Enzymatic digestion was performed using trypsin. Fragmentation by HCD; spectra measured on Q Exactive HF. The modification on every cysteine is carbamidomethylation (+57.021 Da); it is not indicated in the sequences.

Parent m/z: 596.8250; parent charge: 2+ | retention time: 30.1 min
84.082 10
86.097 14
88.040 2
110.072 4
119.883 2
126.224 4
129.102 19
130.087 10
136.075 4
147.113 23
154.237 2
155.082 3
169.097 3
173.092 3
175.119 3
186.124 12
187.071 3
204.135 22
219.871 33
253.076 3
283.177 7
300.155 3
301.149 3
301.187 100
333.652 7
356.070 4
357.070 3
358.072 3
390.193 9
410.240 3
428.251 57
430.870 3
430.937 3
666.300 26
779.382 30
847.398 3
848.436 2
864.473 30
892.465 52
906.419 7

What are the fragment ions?
147.113 is y1, 204.135 is y2, 301.187 is y3, 666.300 is b6, 333.652 is b6++, 779.382 is b7, 390.193 is b7++, 892.465 is b8, 129.102 is y1-H2O, 130.087 is y1-NH3, 186.124 is y2-H2O, 283.177 is y3-H2O, 864.473 is a8, 155.082 is internal PG, 187.071 is internal EG, 84.082 is imm(K-NH3), 86.097 is imm(L/I), 88.040 is imm(D), 110.072 is imm(H)

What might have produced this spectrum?
1. ARHEGDLIPGK (confident)